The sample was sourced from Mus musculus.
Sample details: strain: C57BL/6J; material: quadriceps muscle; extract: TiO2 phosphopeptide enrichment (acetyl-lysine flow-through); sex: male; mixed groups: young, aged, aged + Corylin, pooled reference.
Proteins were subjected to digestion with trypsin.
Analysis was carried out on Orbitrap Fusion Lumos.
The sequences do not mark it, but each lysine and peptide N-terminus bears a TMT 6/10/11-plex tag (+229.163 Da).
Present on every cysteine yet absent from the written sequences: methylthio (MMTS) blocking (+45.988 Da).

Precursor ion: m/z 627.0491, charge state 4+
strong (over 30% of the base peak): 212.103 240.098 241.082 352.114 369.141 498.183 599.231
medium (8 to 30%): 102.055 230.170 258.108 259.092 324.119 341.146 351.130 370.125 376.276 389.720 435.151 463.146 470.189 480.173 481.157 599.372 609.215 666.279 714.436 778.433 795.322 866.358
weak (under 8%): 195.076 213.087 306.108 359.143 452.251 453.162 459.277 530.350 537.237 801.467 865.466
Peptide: CSAEEATEGLM(ox)NLSPSAM(ox)K (prob. 0.90)
Molecular formula: C96[13C]8H175N23[15N]2O37S4
Calculated mass: 2504.1673 Da
Mass error: +0.0 ppm
Intensity explained: 20%
Backbone bonds with an ion: 7 of 18
Organism: Mus musculus
Measured neutral mass: 2504.167 Da
Residues whose order the peaks leave open: C1-A3, T7-L13, P15-M18
Fragment annotation: {"y1": 376.276, "y5": 778.433, "y5++": 389.720, "y6": 865.466, "b3": 537.237, "b4": 666.279, "b5": 795.322, "b6": 866.358, "y3-CH4SO": 530.350, "y5-CH4SO": 714.436, "y6-CH4SO": 801.467, "imm(E)": 102.055, "tag ion": 230.170}